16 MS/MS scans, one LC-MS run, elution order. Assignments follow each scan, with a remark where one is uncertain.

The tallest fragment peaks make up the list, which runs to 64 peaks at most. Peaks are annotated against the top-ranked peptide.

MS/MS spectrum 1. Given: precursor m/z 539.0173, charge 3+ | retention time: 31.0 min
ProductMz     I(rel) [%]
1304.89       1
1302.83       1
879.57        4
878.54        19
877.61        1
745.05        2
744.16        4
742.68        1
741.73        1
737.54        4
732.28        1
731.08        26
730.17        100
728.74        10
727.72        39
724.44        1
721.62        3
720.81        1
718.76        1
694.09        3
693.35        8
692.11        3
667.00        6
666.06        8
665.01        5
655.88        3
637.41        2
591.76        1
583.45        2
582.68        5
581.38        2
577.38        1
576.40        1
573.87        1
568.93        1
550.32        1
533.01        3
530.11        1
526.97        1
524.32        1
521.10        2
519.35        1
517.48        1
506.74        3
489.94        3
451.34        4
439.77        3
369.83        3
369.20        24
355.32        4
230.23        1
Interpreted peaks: 369.20 = b1++, 439.77 = y6++, 451.34 = y1, 489.94 = b4++, 724.44 = y4, 737.54 = b1, 878.54 = y6, 879.57 = y6 iso1
Peptide: [+304.2071]-K[+304.2071]PGSSVK[+304.2071] (high, 99%)
Mass error: +0.9 ppm
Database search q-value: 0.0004

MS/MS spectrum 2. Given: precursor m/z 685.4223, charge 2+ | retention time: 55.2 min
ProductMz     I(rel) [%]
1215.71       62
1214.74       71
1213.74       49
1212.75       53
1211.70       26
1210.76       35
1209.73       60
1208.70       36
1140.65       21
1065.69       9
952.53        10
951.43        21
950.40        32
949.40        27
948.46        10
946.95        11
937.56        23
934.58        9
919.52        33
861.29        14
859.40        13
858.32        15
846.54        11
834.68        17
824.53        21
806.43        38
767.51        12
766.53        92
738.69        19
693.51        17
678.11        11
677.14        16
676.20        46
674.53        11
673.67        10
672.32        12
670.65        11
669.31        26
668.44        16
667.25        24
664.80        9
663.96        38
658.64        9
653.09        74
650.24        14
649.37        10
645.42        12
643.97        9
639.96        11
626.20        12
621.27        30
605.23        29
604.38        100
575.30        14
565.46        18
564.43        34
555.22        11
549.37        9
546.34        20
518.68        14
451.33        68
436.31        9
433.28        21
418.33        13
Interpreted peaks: 433.28 = y1-H2O, 436.31 = b1, 451.33 = y1, 546.34 = y2-H2O, 564.43 = y2, 676.20 = prec-H2O++, 693.51 = b4, 806.43 = b5, 846.54 = y5-NH3, 919.52 = b6, 934.58 = y6
Peptide: [+304.2071]-MAADLLK[+304.2071] (low, 55%)

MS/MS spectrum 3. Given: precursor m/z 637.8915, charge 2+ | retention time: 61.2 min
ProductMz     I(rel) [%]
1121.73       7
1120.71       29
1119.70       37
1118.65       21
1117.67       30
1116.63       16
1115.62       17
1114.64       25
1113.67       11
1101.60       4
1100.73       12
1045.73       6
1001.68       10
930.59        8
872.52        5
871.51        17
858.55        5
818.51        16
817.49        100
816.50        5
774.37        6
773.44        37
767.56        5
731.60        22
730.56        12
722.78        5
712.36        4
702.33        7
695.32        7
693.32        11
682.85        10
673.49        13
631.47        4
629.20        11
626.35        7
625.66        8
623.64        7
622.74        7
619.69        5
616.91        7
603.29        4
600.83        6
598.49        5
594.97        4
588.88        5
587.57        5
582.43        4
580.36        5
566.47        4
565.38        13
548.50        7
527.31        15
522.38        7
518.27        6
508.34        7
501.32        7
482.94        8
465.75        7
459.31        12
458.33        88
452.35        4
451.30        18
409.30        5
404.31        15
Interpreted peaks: 404.31 = b1, 458.33 = y4, 459.31 = y4 iso1, 501.32 = b2-NH3, 518.27 = b2, 626.35 = y6-H2O, 629.20 = prec-H2O++, 631.47 = b3, 817.49 = b5, 818.51 = b5 iso1, 871.51 = y8, 872.52 = y8 iso1, 930.59 = b6, 1001.68 = b7, 1100.73 = b8, 1101.60 = b8 iso1
Peptide: [+304.2071]-VNIADLAVR (high, 99%)
Mass error: +0.4 ppm
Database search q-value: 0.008

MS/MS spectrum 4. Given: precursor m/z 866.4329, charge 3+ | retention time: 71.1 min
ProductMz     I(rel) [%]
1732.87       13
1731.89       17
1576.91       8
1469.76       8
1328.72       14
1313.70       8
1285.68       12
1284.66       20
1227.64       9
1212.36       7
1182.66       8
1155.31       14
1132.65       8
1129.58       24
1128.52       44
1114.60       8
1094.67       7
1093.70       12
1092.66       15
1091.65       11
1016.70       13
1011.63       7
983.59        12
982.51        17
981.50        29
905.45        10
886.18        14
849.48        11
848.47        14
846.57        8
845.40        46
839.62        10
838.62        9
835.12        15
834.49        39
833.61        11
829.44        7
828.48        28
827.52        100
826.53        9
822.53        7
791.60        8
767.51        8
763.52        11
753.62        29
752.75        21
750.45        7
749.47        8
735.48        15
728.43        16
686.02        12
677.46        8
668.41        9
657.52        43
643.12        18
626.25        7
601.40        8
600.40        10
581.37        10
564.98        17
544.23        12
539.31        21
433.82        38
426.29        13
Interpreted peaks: 426.29 = y3, 433.82 = y7++, 539.31 = y4, 564.98 = y9++, 581.37 = b2, 643.12 = y11++, 657.52 = b9++, 668.41 = y5, 686.02 = b10++, 728.43 = b3, 735.48 = b11++, 827.52 = b4, 828.48 = b4 iso1, 848.47 = y7-H2O, 886.18 = y16++, 981.50 = y8, 982.51 = y8 iso1, 1011.63 = b6, 1128.52 = y9, 1129.58 = y9 iso1, 1155.31 = b18++, 1182.66 = b8, 1212.36 = b19++, 1227.64 = y10, 1284.66 = y11, 1285.68 = y11 iso1, 1313.70 = b9, 1469.76 = b11, 1731.89 = b13, 1732.87 = b13 iso1
Peptide: [+304.2071]-YIM[+15.9949]VPSGNMGVFDPTEIHNR (high, 99%)
Mass error: +1.2 ppm
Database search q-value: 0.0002

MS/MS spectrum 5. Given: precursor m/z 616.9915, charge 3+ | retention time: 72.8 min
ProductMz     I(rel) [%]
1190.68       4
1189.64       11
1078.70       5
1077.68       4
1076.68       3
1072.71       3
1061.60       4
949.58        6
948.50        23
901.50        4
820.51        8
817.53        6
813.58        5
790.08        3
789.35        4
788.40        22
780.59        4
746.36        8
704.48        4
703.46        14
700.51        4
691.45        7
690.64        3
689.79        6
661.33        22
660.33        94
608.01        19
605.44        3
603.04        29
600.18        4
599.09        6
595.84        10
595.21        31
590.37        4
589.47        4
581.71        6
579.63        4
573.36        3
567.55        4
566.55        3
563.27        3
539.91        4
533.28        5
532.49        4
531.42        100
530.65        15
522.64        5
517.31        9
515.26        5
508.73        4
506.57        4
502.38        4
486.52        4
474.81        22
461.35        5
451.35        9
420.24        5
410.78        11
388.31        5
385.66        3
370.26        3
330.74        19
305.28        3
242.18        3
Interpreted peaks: 330.74 = y5++, 410.78 = b4++, 451.35 = y7++, 474.81 = b5++, 515.26 = y8++, 531.42 = b6++, 563.27 = y4, 595.21 = b7++, 660.33 = y5, 661.33 = y5 iso1, 691.45 = b3, 780.59 = b10++, 788.40 = y6, 789.35 = y6 iso1, 820.51 = b4, 901.50 = y7, 948.50 = b5, 949.58 = b5 iso1, 1061.60 = b6, 1189.64 = b7, 1190.68 = b7 iso1
Peptide: [+304.2071]-LSWEQLQPC[+57.0215]LDR (high, 99%)
Mass error: +0.1 ppm
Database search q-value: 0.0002

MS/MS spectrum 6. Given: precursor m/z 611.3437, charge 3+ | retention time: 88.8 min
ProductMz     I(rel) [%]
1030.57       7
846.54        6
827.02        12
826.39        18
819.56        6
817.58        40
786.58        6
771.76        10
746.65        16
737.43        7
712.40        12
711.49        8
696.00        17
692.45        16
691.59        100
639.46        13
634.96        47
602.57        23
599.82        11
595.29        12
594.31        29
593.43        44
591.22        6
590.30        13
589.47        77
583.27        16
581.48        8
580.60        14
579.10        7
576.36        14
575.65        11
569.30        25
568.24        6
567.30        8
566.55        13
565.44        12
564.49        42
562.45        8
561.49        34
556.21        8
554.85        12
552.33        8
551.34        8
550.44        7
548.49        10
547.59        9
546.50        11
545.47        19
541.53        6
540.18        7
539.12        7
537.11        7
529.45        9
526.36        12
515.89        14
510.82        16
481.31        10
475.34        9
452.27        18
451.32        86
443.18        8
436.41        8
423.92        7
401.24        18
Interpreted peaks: 423.92 = b5++, 436.41 = y4++, 451.32 = y1, 452.27 = y1 iso1, 481.31 = b6++, 550.44 = y6++, 552.33 = b7-H2O++, 561.49 = b7++, 564.49 = y2, 565.44 = y2 iso1, 634.96 = b8++, 691.59 = b9++, 711.49 = y3, 846.54 = b5
Peptide: [+304.2071]-LDEALDC[+57.0215]FLK[+304.2071] (fairly high, 90%)
Mass error: +2.5 ppm
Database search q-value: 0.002

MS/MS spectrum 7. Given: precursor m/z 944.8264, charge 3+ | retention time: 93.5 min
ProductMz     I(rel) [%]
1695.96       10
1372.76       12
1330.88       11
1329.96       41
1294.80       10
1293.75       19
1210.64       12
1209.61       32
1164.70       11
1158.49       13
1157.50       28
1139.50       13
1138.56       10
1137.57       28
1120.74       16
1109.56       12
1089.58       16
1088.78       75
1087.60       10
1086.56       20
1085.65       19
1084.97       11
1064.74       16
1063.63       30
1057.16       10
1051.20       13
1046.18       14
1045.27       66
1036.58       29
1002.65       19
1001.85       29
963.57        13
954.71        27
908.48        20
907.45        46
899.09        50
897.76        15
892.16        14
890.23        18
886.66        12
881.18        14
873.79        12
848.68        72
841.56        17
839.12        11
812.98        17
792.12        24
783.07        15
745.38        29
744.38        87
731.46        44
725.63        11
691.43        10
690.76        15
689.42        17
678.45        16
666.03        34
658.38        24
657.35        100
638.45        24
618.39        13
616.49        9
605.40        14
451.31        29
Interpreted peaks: 618.39 = b3, 657.35 = y6, 658.38 = y6 iso1, 689.42 = b4, 725.63 = b11-H2O++, 744.38 = y7, 745.38 = y7 iso1, 783.07 = b12-H2O++, 792.12 = b12++, 848.68 = b13++, 899.09 = b14++, 907.45 = y8, 908.48 = y8 iso1, 954.71 = b15-H2O++, 963.57 = b15++, 1036.58 = y9, 1045.27 = b16++, 1063.63 = b7, 1064.74 = b7 iso1, 1088.78 = b17++, 1137.57 = y10, 1138.56 = y10 iso1, 1164.70 = b8 or y21++, 1293.75 = b9, 1294.80 = b9 iso1, 1329.96 = b22++, 1695.96 = b13
Peptide: [+304.2071]-TVLANFLTESSDITEYSPTQGVR (fairly high, 90%)
Mass error: +2.1 ppm
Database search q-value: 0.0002

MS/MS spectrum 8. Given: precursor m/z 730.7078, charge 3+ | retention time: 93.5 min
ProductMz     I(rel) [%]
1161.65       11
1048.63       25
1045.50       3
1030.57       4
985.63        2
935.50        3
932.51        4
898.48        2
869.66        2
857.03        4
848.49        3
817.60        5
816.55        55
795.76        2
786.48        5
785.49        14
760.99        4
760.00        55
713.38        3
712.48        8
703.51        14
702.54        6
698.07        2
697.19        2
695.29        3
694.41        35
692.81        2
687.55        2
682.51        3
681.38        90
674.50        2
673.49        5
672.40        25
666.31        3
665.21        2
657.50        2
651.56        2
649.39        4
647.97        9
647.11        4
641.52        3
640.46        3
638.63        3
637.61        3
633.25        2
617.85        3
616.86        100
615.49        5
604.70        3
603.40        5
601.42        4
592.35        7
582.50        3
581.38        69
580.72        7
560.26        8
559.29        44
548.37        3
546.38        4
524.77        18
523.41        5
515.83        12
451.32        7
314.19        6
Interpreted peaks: 559.29 = y5, 560.26 = y5 iso1, 672.40 = y6, 673.49 = y6 iso1, 694.41 = b9-H2O++ or b3-H2O, 703.51 = b9++, 712.48 = b3, 713.38 = b3 iso1, 760.00 = b10++, 785.49 = y7, 786.48 = y7 iso1, 816.55 = b11++, 898.48 = y8, 932.51 = b5, 985.63 = y9, 1045.50 = b6
Peptide: [+304.2071]-DYEGYLC[+57.0215]SLLLPAESR (fairly high, 90%)
Mass error: +0.8 ppm
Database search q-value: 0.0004

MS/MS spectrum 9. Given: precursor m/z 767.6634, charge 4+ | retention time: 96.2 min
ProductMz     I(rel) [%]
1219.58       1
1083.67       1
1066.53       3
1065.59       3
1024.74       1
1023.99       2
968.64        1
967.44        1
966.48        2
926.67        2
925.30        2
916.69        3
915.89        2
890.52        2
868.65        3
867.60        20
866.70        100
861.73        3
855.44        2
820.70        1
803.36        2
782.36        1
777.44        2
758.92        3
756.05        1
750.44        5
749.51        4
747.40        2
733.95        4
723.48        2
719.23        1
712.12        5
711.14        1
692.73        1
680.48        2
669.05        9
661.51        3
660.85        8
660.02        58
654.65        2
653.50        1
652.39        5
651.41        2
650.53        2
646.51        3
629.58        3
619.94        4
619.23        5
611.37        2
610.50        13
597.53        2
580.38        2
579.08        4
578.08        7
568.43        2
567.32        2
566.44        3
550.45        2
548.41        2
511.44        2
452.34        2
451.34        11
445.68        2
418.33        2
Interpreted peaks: 418.33 = b1, 451.34 = y1, 452.34 = y1 iso1, 580.38 = y2, 597.53 = y7++, 610.50 = b8-H2O++, 660.02 = b9-H2O++, 669.05 = b9++, 866.70 = y12++, 890.52 = b5, 966.48 = y14++
Peptide: [+304.2071]-IPFDLMDTVPAEQLYEAHLEK[+304.2071] (high, 99%)
Mass error: +0.4 ppm
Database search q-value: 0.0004

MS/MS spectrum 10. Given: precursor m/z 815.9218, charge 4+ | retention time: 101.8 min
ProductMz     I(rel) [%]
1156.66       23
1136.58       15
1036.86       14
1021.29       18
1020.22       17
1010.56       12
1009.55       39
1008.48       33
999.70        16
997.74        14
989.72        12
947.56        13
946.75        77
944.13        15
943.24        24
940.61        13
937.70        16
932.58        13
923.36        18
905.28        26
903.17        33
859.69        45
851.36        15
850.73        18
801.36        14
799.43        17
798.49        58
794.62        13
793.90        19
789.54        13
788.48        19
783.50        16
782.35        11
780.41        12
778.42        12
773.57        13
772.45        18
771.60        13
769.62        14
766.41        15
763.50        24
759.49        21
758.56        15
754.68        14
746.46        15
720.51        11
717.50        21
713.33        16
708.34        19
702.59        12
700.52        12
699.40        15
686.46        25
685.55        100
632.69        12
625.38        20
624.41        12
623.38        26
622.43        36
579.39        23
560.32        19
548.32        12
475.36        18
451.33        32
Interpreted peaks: 451.33 = y1, 579.39 = y2, 685.55 = b9++, 708.34 = y3, 763.50 = b4 or b11-H2O++, 772.45 = b11++, 859.69 = y11++, 903.17 = y12++, 943.24 = b14++, 946.75 = y13++, 999.70 = b15++, 1020.22 = y14++
Peptide: [+304.2071]-TVEEEESNFSSPLMLWLQQEQK[+304.2071] (high, 99%)
Mass error: +0.4 ppm
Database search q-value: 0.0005

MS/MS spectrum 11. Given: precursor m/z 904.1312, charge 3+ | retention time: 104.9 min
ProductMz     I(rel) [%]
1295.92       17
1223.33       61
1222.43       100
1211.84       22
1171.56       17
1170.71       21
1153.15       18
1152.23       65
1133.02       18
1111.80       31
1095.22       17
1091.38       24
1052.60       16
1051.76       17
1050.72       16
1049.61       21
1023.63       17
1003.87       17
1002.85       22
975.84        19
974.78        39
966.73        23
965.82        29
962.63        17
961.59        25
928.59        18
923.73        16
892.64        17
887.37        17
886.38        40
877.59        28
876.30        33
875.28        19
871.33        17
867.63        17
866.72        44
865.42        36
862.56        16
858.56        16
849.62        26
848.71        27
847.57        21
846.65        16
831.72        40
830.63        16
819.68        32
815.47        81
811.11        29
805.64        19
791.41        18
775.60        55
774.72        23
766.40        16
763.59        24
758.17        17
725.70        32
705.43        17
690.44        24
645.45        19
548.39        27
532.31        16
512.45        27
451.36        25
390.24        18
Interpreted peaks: 390.24 = y3, 532.31 = b2, 645.45 = b3, 705.43 = y6, 758.17 = b11++, 815.47 = b5, 831.72 = b12++, 865.42 = y7, 866.72 = b13++, 923.73 = b14++, 928.59 = b6, 1049.61 = y9, 1050.72 = y9 iso1, 1111.80 = b17++, 1152.23 = b18-H2O++, 1211.84 = b19++
Peptide: [+304.2071]-NLLGLLDNDEIM[+15.9949]ALC[+57.0215]DTVTNR (fairly high, 90%)
Mass error: +2.9 ppm
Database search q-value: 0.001

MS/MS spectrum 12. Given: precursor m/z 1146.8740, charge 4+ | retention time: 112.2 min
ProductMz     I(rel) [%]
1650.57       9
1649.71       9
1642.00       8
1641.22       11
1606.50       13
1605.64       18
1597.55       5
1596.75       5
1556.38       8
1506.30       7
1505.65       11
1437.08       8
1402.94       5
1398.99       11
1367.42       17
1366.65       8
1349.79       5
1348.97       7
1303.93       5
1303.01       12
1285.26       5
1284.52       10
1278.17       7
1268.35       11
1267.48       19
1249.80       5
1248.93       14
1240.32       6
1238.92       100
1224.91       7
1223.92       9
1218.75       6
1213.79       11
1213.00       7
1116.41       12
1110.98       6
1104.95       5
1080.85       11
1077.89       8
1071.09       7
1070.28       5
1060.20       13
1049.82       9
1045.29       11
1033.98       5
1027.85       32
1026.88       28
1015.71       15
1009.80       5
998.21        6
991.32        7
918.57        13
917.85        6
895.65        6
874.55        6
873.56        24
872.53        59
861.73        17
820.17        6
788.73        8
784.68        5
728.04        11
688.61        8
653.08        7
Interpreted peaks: 653.08 = y9++, 688.61 = y10++, 728.04 = b10++, 820.17 = b12++, 872.53 = y8, 873.56 = y8 iso1, 1009.80 = y16++, 1026.88 = b16++, 1045.29 = y17++, 1070.28 = b17++, 1080.85 = y18++, 1116.41 = y19++, 1223.92 = y21++, 1248.93 = b21++, 1267.48 = y22++, 1284.52 = b22++, 1303.01 = y23++, 1348.97 = b23++, 1366.65 = y24++, 1505.65 = b26++, 1605.64 = b28++, 1641.22 = b29++
Peptide: [+304.2071]-QVHDEEVAELLATLQASSQAAAEVDVTVAK[+304.2071]PDLTSALR (high, 99%)
Mass error: +1.9 ppm
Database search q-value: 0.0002

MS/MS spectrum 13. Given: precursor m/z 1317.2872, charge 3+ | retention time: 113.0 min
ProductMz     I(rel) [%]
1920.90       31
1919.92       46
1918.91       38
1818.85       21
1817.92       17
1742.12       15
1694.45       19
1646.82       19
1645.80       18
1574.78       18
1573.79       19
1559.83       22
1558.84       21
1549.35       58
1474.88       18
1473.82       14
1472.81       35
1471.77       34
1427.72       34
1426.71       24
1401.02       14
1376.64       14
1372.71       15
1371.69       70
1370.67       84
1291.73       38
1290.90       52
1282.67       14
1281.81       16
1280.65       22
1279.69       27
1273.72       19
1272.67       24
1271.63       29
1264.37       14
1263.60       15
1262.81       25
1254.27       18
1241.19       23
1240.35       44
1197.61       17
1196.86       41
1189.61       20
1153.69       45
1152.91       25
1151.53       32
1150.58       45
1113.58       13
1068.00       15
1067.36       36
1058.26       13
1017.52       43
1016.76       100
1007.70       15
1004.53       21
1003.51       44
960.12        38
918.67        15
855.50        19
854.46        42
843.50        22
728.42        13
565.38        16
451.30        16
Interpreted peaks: 451.30 = y1, 565.38 = y2, 728.42 = y3, 843.50 = y4, 854.46 = b4, 855.50 = b4 iso1, 918.67 = y11++, 960.12 = b16++, 1003.51 = y5, 1004.53 = y5 iso1, 1016.76 = y13++, 1058.26 = b18++ or y14-H2O++, 1067.36 = y14++, 1113.58 = b7, 1150.58 = y6, 1151.53 = y6 iso1, 1152.91 = y16++, 1196.86 = y17++, 1240.35 = y18++, 1262.81 = b21++, 1271.63 = b9, 1272.67 = b9 iso1, 1279.69 = y7, 1280.65 = y7 iso1, 1290.90 = y19++, 1370.67 = b10, 1371.69 = b10 iso1, 1401.02 = b23++, 1426.71 = y8, 1471.77 = b11, 1472.81 = b11 iso1, 1558.84 = b12, 1559.83 = b12 iso1, 1573.79 = y9, 1574.78 = y9 iso1, 1645.80 = b13, 1646.82 = b13 iso1, 1742.12 = y28++, 1817.92 = b15, 1818.85 = y11-NH3, 1918.91 = b16, 1919.92 = b16 iso1
Peptide: [+304.2071]-YWTVGSDSAVTSSGDTPVDFFFEFC[+57.0215]DYNK[+304.2071] (high, 99%)
Mass error: +1.8 ppm
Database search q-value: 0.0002

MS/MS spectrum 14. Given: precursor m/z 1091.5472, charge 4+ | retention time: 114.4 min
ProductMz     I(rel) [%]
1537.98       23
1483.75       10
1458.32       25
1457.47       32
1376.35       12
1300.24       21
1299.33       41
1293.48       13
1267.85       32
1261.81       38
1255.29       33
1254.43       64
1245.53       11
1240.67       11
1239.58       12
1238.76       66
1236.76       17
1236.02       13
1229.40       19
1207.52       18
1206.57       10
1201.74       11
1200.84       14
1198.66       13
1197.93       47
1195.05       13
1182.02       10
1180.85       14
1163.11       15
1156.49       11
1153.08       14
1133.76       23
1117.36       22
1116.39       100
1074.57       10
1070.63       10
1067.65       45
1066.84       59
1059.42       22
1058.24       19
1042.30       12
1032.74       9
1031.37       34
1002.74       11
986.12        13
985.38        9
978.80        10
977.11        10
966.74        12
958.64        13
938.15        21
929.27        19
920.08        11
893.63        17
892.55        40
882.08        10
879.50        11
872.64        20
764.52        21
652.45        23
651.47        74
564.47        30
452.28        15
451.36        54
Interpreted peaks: 451.36 = y1, 452.28 = y1 iso1, 564.47 = y2, 651.47 = y3, 652.45 = y3 iso1, 764.52 = y4 or b4, 879.50 = y5, 892.55 = b5, 893.63 = b5 iso1, 966.74 = y6, 1066.84 = b16++, 1116.39 = b17++ or y16++, 1180.85 = y18++, 1197.93 = b18++, 1254.43 = b19++, 1457.47 = b22++, 1483.75 = a10
Peptide: [+304.2071]-AFLQQPDDYESYLEGAVYIDQYC[+57.0215]NPLSDISLK[+304.2071] (fairly high, 90%)
Mass error: +1.3 ppm
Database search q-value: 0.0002

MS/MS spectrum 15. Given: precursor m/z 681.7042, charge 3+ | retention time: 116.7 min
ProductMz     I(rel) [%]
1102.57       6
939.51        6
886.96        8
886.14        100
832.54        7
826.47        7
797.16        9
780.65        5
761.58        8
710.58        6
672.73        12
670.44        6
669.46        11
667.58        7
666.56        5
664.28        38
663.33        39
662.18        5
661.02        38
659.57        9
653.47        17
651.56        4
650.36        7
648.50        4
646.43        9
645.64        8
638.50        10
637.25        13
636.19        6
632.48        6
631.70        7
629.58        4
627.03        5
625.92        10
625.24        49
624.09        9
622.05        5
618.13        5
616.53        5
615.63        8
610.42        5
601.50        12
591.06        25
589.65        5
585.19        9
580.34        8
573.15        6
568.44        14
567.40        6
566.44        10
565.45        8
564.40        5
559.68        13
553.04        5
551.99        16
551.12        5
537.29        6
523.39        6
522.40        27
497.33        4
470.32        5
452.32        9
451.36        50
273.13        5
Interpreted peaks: 273.13 = b2, 451.36 = y1, 452.32 = y1 iso1, 522.40 = y2, 523.39 = y2 iso1, 625.24 = b5-H2O, 637.25 = y8++, 669.46 = y3, 670.44 = y3 iso1, 761.58 = b12++, 797.16 = b13++, 832.54 = y4, 886.14 = y12++
Peptide: [+42.0106]-MVPLC[+57.0215]QVEVLYFAK[+304.2071] (high, 98%)
Mass error: +0.1 ppm
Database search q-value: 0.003

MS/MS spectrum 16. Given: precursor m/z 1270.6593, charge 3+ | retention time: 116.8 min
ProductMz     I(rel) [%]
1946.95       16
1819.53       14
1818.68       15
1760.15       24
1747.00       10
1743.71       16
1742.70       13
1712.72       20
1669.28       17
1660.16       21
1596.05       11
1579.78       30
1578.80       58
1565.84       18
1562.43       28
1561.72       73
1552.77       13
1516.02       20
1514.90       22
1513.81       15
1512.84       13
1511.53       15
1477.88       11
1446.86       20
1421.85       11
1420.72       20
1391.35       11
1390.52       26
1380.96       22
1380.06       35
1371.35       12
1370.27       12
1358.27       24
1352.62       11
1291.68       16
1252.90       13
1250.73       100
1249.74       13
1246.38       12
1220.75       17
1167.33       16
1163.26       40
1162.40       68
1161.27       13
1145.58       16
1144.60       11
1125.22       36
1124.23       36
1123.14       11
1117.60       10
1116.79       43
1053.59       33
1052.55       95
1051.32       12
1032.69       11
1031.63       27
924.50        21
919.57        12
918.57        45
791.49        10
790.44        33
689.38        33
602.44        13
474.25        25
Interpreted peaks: 474.25 = y4, 602.44 = y5, 689.38 = y6, 790.44 = y7, 791.49 = y7 iso1, 918.57 = y8, 919.57 = y8 iso1, 924.50 = b6, 1031.63 = y9, 1052.55 = b7, 1053.59 = b7 iso1, 1116.79 = y21++, 1123.14 = b21++, 1144.60 = y10, 1167.33 = y22++, 1220.75 = b9, 1291.68 = b10, 1380.06 = y27++, 1390.52 = b25++, 1420.72 = b11, 1421.85 = b11 iso1, 1446.86 = b26++, 1477.88 = b12, 1514.90 = y30++, 1561.72 = b28++ or b13-NH3, 1565.84 = y13, 1578.80 = b13 or y31++, 1596.05 = b29-H2O++, 1669.28 = b30++, 1712.72 = b31++, 1747.00 = b15, 1760.15 = b32-H2O++, 1818.68 = b33++, 1946.95 = b17
Peptide: [+304.2071]-EYGQAAQPAAEGTPASLGAAVYEEILQTSQSIVR (high, 99%)
Mass error: +3.1 ppm
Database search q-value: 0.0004

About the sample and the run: The sample analysed here came from Homo sapiens. Conditions of this sample: material: retina (macular punch inferior to fovea); mixed in multiplex: post-mortem interval 12 h and 18 h, 7 donors; fraction: high pH fraction 29% acetonitrile. Digested with trypsin. Instrument = Orbitrap Eclipse; fragmentation = CID. Fragment m/z values are accurate only to about 0.5.